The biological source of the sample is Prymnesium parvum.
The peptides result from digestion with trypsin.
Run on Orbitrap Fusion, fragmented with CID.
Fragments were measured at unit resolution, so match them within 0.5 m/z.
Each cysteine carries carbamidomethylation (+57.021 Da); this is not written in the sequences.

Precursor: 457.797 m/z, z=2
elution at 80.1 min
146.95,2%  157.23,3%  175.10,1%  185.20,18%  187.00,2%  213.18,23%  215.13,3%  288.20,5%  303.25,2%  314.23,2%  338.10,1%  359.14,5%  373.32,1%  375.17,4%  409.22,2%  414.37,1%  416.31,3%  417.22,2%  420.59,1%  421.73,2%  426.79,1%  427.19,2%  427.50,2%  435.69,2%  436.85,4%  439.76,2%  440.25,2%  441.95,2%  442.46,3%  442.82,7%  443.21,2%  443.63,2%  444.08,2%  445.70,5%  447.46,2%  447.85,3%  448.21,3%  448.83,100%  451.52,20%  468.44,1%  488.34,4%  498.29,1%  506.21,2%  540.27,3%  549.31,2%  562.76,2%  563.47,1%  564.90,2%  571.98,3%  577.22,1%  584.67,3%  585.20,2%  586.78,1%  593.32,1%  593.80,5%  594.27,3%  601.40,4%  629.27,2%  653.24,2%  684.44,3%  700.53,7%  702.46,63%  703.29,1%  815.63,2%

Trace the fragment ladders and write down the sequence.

Precursor (2+) at m/z 457.797: neutral mass 913.579 Da.

y series, C-terminal residue first, counted from water plus a proton (19.018):
y ion 375.17: +356.15 = residues left unassigned
y ion 488.34: +113.17 = L/I
y ion 601.40: +113.06 = L/I
y ion 702.46: +101.06 = T
y ion 815.63: +113.17 = L/I
Final y -> MH+: 98.96 = V

With a proton (1.007) as the starting point, the b ladder from the N-terminus reads:
b2 213.18: +212.17 = tentatively D + P, or L/I + V, order unknown
b3 314.23: +101.05 = T

Reading, N- to C-terminus: VLTLL(356.15 Da) (unresolved stretches are given as masses). Each L may be isoleucine.

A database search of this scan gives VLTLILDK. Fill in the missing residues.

The gap of 356.15 is LDK, calculated 356.206.
Whole peptide: calculated 913.585 Da, measured 913.579.

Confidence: 99%
Fragment ions: 185.20 is a2; 213.18 is b2; 314.23 is b3; 375.17 is y3; 448.83 is precursor-H2O^2+; 488.34 is y4; 601.40 is y5; 684.44 is y6-H2O; 702.46 is y6; 703.29 is y6 isotope; 815.63 is y7